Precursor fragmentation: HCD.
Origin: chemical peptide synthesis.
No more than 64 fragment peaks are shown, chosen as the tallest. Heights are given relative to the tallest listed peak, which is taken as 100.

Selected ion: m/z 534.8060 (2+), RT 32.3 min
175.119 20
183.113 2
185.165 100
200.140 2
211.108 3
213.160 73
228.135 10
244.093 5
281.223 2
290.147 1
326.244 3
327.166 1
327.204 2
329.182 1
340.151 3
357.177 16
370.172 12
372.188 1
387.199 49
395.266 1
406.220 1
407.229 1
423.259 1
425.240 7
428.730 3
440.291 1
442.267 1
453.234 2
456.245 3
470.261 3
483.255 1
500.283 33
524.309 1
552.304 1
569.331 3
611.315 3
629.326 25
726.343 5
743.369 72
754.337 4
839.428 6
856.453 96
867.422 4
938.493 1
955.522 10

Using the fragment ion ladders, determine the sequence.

For precursor m/z 534.8060 and charge 2+: neutral mass 1067.597 Da.

Beginning at water plus a proton (19.018), read the y ions from the C-terminus:
y1 175.119: +156.101 = R
y2 290.147: +115.028 = D
y3 387.199: +97.052 = P
y4 500.283: +113.084 = L/I
y5 629.326: +129.043 = E
y6 743.369: +114.043 = N
y7 856.453: +113.084 = L/I
y8 955.522: +99.069 = V
Interval from the last y ion to the full peptide (MH+): 113.08 = L/I

With a proton (1.007) as the starting point, the b ladder from the N-terminus reads:
b2 213.160: +212.153 = a gap (could be L/I + V, in either order)
b3 326.244: +113.084 = L/I
b4 440.291: +114.047 = N
b5 569.331: +129.040 = E

The matched peptide is IVINEIPDR, calculated mass 1067.598 Da. The masses do not tell L from I, so that choice is not read from the ladders.

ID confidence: 0.99
Fragment assignments:
  175.119 y1+
  290.147 y2+
  387.199 y3+
  500.283 y4+
  629.326 y5+
  743.369 y6+
  372.188 y6++
  856.453 y7+
  428.730 y7++
  955.522 y8+
  213.160 b2+
  326.244 b3+
  440.291 b4+
  569.331 b5+
  370.172 y3-NH3+
  483.255 y4-NH3+
  611.315 y5-H2O+
  726.343 y6-NH3+
  839.428 y7-NH3+
  938.493 y8-NH3+
  423.259 b4-NH3+
  552.304 b5-NH3+
  185.165 a2+
  200.140 internal IN-CO
  228.135 internal IN
  244.093 internal NE
  327.204 internal VIN
  357.177 internal INE
  456.245 internal VINE
  470.261 internal INEI